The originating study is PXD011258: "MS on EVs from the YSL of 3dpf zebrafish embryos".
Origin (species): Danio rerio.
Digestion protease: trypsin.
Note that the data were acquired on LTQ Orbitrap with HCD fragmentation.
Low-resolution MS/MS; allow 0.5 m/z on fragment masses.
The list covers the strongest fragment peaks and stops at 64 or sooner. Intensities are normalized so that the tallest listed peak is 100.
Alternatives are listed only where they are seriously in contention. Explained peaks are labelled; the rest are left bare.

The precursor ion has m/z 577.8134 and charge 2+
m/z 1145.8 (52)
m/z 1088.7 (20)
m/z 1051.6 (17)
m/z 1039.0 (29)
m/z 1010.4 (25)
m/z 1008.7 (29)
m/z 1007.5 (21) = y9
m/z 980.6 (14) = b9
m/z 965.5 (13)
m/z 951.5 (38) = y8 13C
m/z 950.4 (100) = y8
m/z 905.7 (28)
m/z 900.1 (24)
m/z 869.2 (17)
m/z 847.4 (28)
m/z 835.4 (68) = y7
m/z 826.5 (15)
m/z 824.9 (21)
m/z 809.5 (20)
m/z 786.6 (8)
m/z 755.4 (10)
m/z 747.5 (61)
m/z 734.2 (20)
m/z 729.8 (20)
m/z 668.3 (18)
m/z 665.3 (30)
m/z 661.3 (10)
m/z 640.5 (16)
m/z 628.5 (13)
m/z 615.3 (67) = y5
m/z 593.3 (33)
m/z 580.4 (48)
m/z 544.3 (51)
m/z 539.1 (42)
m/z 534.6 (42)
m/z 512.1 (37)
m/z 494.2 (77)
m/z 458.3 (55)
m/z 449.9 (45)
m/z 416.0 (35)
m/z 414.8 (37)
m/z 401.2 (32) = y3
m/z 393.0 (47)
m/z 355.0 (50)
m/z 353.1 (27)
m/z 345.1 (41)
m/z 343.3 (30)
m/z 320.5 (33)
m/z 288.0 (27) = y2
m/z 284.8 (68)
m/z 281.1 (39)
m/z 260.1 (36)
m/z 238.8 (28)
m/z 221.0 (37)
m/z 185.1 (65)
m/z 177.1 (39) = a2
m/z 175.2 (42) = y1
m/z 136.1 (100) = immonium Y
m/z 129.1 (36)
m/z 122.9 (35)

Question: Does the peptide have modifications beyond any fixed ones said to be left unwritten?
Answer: No, there is none to report.

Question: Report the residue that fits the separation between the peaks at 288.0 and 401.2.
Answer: It works out to 113.2, which fits leucine or isoleucine (L/I) (residue mass 113.1).

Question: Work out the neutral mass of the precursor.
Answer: That works out to 1153.612 Da: (m/z − 1.00728) × 2.

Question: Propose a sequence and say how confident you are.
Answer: FGDGYTIILR
Confidence: 0.99

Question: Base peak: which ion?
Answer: That's y8 at m/z 950.4, in other words the last 8 residues (DGYTIILR), charge 1+.

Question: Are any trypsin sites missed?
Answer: It has none.